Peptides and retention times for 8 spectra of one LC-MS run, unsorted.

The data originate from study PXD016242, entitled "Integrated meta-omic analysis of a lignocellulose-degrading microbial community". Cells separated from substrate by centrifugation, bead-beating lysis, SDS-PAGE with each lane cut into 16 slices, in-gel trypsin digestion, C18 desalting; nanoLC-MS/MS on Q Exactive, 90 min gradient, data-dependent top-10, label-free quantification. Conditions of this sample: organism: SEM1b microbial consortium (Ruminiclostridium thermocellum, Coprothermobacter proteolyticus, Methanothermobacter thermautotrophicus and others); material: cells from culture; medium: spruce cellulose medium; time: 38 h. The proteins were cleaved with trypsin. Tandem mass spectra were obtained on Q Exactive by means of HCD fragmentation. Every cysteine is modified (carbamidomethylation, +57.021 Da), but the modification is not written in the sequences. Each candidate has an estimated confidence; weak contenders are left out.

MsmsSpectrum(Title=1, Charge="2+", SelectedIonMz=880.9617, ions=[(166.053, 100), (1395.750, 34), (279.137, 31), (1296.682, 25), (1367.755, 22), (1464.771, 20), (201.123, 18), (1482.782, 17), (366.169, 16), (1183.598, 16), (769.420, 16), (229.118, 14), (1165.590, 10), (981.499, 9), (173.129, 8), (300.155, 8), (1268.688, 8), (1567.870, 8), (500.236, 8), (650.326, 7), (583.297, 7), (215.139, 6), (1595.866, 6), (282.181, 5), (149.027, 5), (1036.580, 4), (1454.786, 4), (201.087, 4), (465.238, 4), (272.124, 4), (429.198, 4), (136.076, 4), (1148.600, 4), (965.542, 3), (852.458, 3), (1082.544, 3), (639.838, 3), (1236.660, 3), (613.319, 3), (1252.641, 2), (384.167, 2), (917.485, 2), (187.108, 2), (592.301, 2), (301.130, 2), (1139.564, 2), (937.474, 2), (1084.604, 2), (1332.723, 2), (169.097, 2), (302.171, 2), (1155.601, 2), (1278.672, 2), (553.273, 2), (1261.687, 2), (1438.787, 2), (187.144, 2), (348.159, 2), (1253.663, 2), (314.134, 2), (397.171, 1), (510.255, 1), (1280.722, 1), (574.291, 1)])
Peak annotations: y1 (166.053), y2 (279.137), y3 (366.169), y4 (465.238), y10 (1148.600), y11 (1261.687), y12 (1332.723), b2 (229.118), b3 (300.155), b4 (429.198), b5 (500.236), b6 (613.319), b7 (769.420), b9 (981.499), b10 (1082.544), b11 (1183.598), b11(2+) (592.301), b12 (1296.682), b13 (1395.750), b14 (1482.782), b15 (1595.866), y2-CH4SO (215.139), y3-CH4SO (302.171), y3-H2O (348.159), y10-CH4SO (1084.604), b11-H2O (1165.590), b11-H2O(2+) (583.297), b12-H2O (1278.672), b12-H2O(2+) (639.838), b14-H2O (1464.771), a2 (201.123), a11 (1155.601), a12 (1268.688), a13 (1367.755), a14 (1454.786), a15 (1567.870), internal VS-H2O (169.097), internal VS (187.108), internal AE (201.087), internal AEA (272.124), internal PDT (314.134)
Proposed peptide: DLAEAIRPDTTLVSIM(+15.99)
ID confidence: almost certain, 99%
Eluted at 49.8 min

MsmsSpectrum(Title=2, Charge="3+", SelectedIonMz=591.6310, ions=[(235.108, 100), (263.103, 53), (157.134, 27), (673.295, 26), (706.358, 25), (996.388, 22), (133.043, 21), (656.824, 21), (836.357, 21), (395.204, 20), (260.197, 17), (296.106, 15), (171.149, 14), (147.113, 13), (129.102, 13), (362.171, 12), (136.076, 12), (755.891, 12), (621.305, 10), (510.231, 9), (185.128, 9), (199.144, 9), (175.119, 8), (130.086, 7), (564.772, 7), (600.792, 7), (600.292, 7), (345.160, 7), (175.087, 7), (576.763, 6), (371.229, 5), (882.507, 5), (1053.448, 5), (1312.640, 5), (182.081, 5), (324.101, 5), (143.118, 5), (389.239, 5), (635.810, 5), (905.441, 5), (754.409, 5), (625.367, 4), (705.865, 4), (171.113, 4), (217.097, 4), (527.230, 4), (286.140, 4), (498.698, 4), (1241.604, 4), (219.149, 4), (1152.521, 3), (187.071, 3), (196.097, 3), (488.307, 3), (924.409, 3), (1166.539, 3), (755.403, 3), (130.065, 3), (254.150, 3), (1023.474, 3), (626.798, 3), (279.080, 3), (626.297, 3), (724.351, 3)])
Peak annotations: y1 (147.113), y2 (260.197), y3 (389.239), y4 (488.307), y5 (625.367), y6 (754.409), y7 (882.507), y10 (1241.604), y10(2+) (621.305), y11 (1312.640), y11(2+) (656.824), y12(2+) (706.358), y13(2+) (755.891), b2 (263.103), b3 (362.171), y1-H2O (129.102), y1-NH3 (130.086), y3-H2O (371.229), a2 (235.108), internal VA-CO (143.118), internal VA (171.113), internal VV-CO (171.149), internal AD (187.071), internal VV (199.144), internal VAD (286.140), internal KEH (395.204), internal N(+0.98)KEH (510.231)
Proposed peptide: DFVVADEN(+0.98)KEHVEIK
ID confidence: highly likely, 95%
Eluted at 20.5 min

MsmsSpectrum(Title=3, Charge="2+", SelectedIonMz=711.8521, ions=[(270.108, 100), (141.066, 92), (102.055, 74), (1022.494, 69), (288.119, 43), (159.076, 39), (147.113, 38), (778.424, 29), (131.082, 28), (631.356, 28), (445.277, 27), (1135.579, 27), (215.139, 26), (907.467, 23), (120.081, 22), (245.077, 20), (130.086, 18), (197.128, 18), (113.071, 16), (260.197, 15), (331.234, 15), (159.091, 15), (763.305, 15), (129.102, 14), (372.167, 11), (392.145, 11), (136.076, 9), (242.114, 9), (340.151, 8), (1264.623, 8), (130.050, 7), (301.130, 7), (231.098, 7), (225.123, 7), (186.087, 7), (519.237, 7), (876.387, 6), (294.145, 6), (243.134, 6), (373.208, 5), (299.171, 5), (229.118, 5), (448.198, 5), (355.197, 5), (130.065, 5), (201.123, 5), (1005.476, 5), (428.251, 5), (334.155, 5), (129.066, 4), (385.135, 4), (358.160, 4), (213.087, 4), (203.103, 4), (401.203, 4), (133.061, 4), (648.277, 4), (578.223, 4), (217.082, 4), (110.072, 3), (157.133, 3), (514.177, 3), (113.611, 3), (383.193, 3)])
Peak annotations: y1 (147.113), y2 (260.197), y3 (331.234), y4 (445.277), y5 (631.356), y6 (778.424), y7 (907.467), y8 (1022.494), y9 (1135.579), y10 (1264.623), b2 (159.076), b3 (288.119), b4 (401.203), y1-H2O (129.102), y1-NH3 (130.086), y4-NH3 (428.251), y8-NH3 (1005.476), b2-H2O (141.066), b3-H2O (270.108), b4-H2O (383.193), a2 (131.082), a4 (373.208), internal NA (186.087), internal ID-CO (201.123), internal TE-CO (203.103), internal TE-H2O (213.087), internal EI-CO (215.139), internal DE-CO (217.082), internal EI-H2O (225.123), internal ID (229.118), internal TE (231.098), internal EI (243.134), internal DE (245.077), internal NAI (299.171), internal WN (301.130), internal FW (334.155), internal EID-H2O (340.151), internal EID (358.160), internal WNA (372.167), internal DEF (392.145), internal FWN (448.198), internal FWNA (519.237), internal DEFW (578.223), Imm-E (102.055), Imm-F (120.081), Imm-W (159.091)
Proposed peptide: GTEIDEFWNAIK
ID confidence: almost certain, 99%
Eluted at 48.3 min

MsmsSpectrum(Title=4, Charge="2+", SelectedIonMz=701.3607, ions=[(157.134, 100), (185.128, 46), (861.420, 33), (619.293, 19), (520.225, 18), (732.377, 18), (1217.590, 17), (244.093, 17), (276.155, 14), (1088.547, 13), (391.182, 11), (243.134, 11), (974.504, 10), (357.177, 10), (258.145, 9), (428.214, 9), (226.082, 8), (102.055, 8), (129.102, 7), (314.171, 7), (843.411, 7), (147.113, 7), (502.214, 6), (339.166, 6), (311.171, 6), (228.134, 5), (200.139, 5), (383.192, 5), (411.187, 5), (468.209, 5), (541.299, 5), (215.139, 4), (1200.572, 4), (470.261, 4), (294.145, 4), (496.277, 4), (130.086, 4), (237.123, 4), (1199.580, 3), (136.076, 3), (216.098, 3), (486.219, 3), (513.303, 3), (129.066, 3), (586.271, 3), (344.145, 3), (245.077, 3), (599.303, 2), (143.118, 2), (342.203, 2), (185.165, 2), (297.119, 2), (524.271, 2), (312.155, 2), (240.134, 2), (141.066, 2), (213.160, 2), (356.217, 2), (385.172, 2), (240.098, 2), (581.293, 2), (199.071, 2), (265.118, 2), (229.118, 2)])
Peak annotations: y1 (147.113), y2 (276.155), y3 (391.182), y4 (520.225), y5 (619.293), y6 (732.377), y7 (861.420), y8 (974.504), y9 (1088.547), y10 (1217.590), b2 (185.128), b3 (314.171), b4 (428.214), b5 (541.299), y1-H2O (129.102), y1-NH3 (130.086), y2-H2O (258.145), y4-H2O (502.214), y7-H2O (843.411), y10-H2O (1199.580), y10-NH3 (1200.572), b4-NH3 (411.187), b5-NH3 (524.271), a2 (157.134), a5 (513.303), internal LV-CO (185.165), internal NI-CO (200.139), internal LV (213.160), internal IE-CO (215.139), internal EN-CO (216.098), internal EN-H2O (226.082), internal NI (228.134), internal VE (229.118), internal IE (243.134), internal EN (244.093), internal ED (245.077), internal IEN-H2O (339.166), internal ELV (342.203), internal VED (344.145), internal IEL (356.217), internal IEN (357.177), internal IENI (470.261), internal ENIE (486.219), Imm-E (102.055)
Proposed peptide: AIENIELVEDEK
ID confidence: almost certain, 99%
Eluted at 27.3 min

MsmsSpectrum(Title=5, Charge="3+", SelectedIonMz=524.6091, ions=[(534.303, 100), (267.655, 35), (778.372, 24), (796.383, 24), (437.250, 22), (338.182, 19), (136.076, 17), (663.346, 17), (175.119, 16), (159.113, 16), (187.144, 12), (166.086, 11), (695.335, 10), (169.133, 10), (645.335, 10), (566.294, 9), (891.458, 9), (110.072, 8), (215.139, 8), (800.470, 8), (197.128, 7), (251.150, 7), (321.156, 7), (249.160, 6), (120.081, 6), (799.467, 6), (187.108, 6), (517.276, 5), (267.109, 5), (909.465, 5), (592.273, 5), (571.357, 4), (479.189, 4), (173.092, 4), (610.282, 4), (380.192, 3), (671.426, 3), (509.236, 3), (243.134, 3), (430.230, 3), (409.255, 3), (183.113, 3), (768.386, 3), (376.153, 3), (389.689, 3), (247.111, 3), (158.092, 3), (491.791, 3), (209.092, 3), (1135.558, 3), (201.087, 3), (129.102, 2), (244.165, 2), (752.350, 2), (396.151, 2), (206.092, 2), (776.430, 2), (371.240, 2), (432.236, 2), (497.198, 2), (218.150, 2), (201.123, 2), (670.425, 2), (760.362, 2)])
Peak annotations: y1 (175.119), y2 (338.182), y4 (534.303), y4(2+) (267.655), y5 (663.346), y6 (776.430), b2 (187.108), b4 (437.250), b5 (566.294), b6 (695.335), b7 (796.383), b8 (909.465), b10 (1135.558), y1-NH3 (158.092), y2-NH3 (321.156), y4-NH3 (517.276), y5-H2O (645.335), b7-H2O (778.372), b7-H2O(2+) (389.689), b8-H2O (891.458), a2 (159.113), a4 (409.255), a7 (768.386), internal PV-CO (169.133), internal TL-CO (187.144), internal PV (197.128), internal TL (215.139), internal LE (243.134), internal LH (251.150), internal HE (267.109), internal LHE (380.192), internal HEE (396.151), internal HEET (497.198), internal LHEE (509.236), Imm-H (110.072), Imm-Y (136.076)
Proposed peptide: SVLHEETLEPVYR
ID confidence: almost certain, 99%
Eluted at 21.8 min

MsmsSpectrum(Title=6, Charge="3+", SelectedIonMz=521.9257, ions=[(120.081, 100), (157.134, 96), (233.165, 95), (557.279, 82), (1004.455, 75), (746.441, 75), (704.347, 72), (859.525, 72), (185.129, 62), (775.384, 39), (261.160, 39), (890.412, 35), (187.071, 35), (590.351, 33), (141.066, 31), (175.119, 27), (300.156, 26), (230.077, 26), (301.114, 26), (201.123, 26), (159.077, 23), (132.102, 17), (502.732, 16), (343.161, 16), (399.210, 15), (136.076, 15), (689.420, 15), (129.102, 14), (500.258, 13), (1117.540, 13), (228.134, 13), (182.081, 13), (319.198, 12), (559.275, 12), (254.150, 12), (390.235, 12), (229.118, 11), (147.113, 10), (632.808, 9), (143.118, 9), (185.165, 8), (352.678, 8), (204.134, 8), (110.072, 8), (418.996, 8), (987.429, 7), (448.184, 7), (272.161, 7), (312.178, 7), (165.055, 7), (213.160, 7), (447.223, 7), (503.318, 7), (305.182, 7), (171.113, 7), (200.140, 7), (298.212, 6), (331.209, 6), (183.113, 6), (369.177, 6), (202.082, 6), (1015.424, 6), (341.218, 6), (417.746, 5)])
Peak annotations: y1 (175.119), y2 (312.178), y3 (399.210), y4 (500.258), y5 (557.279), y6 (704.347), y6(2+) (352.678), y7 (775.384), y8 (890.412), y9 (1004.455), y9(2+) (502.732), y10 (1117.540), y10(2+) (559.275), y11(2+) (632.808), b2 (187.071), b3 (300.156), b4 (447.223), y9-NH3 (987.429), a2 (159.077), a3 (272.161), internal IN-CO (200.140), internal DI-CO (201.123), internal ND-CO (202.082), internal IN (228.134), internal DI (229.118), internal ND (230.077), internal IF-CO (233.165), internal IF (261.160), internal NDA (301.114), internal IND (343.161), internal NDAF (448.184), Imm-H (110.072), Imm-F (120.081)
Proposed peptide: ADIFINDAFGTSHR
ID confidence: almost certain, 99%
Eluted at 30.1 min

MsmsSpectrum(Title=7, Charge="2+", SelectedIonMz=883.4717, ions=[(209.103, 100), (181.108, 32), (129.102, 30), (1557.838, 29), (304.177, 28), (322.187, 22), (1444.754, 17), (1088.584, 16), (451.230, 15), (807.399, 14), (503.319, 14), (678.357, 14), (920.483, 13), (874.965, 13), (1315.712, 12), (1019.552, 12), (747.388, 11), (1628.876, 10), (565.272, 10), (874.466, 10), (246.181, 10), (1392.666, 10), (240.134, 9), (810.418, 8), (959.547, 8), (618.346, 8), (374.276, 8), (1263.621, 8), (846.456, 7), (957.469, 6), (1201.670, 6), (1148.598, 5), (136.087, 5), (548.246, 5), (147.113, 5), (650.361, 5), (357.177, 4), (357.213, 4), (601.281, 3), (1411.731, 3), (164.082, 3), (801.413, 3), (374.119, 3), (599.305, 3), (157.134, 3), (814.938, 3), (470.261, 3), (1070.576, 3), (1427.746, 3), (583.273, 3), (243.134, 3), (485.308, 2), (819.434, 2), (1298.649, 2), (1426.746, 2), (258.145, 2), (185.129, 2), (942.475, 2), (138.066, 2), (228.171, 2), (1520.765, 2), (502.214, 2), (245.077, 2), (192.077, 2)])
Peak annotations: y1 (147.113), y2 (246.181), y3 (374.276), y4 (503.319), y5 (618.346), y6 (747.388), y7 (846.456), y8 (959.547), y9 (1088.584), y10 (1201.670), y11 (1315.712), y12 (1444.754), y13 (1557.838), y14 (1628.876), y14(2+) (814.938), b2 (209.103), b3 (322.187), b4 (451.230), b5 (565.272), b6 (678.357), b7 (807.399), b8 (920.483), b9 (1019.552), b10 (1148.598), b11 (1263.621), b12 (1392.666), b13 (1520.765), b14(2+) (810.418), y1-H2O (129.102), y2-H2O (228.171), y4-H2O (485.308), y9-H2O (1070.576), y12-H2O (1426.746), b3-H2O (304.177), b5-NH3 (548.246), b14-H2O(2+) (801.413), a2 (181.108), a6 (650.361), precursor-H2O(2+) (874.466), precursor-NH3(2+) (874.965), internal AI-CO (157.134), internal AI (185.129), internal EK-H2O (240.134), internal IE (243.134), internal ED (245.077), internal EK (258.145), internal IEN (357.177), internal EKV (357.213), internal EDE (374.119), internal IENI (470.261), internal EDEK (502.214), y12-H2O isotope (1427.746)
Proposed peptide: HAIENIELVEDEKVK
ID confidence: almost certain, 99%
Eluted at 19.2 min

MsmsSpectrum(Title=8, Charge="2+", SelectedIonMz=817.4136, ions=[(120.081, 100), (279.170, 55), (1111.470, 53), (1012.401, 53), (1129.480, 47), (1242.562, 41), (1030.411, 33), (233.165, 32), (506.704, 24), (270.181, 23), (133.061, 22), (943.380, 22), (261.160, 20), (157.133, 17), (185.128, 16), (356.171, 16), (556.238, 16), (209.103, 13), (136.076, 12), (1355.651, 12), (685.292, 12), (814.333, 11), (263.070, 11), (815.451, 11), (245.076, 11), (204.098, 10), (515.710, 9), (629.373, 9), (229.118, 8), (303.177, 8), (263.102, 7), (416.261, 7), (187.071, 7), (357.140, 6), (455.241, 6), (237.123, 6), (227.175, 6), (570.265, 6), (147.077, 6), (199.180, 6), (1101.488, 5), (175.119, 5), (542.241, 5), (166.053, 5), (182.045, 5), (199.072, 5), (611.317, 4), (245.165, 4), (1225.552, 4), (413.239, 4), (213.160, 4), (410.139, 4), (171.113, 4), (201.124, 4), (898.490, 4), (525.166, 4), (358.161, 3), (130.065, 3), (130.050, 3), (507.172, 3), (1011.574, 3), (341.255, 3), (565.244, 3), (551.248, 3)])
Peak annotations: y2 (279.170), b2 (209.103), b3 (356.171), b4 (455.241), b5 (570.265), b6 (685.292), b7 (814.333), b8 (943.380), b9 (1030.411), b9(2+) (515.710), b10 (1129.480), b10(2+) (565.244), b11 (1242.562), b12 (1355.651), y2-H2O (261.160), b9-H2O (1012.401), b9-H2O(2+) (506.704), b10-H2O (1111.470), b10-H2O(2+) (556.238), a10 (1101.488), internal IL-CO (199.180), internal VI (213.160), internal IL (227.175), internal DE (245.076), Imm-F (120.081)
Proposed peptide: AHFVDDEESVILFL
ID confidence: almost certain, 99%
Eluted at 58.6 min